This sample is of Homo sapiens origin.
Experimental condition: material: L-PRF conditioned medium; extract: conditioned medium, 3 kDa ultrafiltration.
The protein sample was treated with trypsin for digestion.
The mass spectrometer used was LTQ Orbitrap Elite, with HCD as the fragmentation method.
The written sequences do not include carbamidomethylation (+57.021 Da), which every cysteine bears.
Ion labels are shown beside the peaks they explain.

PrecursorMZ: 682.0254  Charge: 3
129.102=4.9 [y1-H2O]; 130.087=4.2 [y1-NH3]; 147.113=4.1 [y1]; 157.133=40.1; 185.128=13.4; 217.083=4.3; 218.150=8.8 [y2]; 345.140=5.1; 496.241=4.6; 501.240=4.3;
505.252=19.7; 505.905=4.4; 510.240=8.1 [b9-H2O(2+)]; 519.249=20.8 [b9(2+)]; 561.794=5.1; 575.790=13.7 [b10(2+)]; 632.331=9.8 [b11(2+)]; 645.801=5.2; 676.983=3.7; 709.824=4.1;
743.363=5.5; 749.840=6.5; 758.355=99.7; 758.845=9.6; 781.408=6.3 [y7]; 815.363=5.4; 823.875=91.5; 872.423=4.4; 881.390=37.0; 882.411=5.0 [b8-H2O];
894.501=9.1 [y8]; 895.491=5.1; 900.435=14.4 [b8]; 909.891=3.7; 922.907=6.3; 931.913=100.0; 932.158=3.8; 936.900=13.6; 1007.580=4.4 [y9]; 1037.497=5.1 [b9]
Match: IGWRNDASHLLVFTTDAK
Match confidence: fairly confident
Mods: none
Bonds covered: 6 of 17
Protein: Integrin beta-3 (ITGB3, P05106)
Organism: Homo sapiens
Order not shown by the fragments: I1-S8, V12-D16